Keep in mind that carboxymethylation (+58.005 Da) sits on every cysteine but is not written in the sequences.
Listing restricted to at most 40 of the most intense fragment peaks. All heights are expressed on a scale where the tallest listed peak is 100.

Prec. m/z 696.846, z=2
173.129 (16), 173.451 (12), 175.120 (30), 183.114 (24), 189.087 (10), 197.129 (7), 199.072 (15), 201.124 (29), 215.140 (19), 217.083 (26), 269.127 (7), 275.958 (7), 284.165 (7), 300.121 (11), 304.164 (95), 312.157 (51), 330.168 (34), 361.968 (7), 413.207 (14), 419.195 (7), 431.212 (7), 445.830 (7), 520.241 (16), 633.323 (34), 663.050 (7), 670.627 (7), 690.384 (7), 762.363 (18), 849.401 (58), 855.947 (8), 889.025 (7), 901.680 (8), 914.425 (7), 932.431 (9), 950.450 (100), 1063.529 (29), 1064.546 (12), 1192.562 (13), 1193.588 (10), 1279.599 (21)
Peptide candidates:
  ISELTSELTDER (99%)
Modified residues: none | Molecular formula: C57H97N15O25 | Matched intensity: 81% | Protein's organism: Homo sapiens | Observed mass: 1391.677 Da | Stretches of unproven order: none
Fragment annotation: 950.450 is y8; 304.164 is y2; 849.401 is y7; 312.157 is b3-H2O; 330.168 is b3; 633.323 is y5; 175.120 is y1; 201.124 is b2; 1063.529 is y9; 217.083 is internal SE; 183.114 is b2-H2O; 1279.599 is y11; 215.140 is internal LT; 762.363 is y6; 520.241 is y4; 173.129 is a2; 199.072 is internal SE-H2O; 1192.562 is y10; 189.087 is internal TS; 932.431 is y8-H2O; 197.129 is internal LT-H2O; 419.195 is y3

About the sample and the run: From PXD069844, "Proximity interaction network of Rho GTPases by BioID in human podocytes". The biological material was derived from Homo sapiens. Sample conditions: material: immortalized podocytes, streptavidin pulldown; treatment: BioID bait Cdc42; genotype: nucleotide-free mutant. The proteins were cleaved with trypsin. Analysis was carried out on Orbitrap Fusion.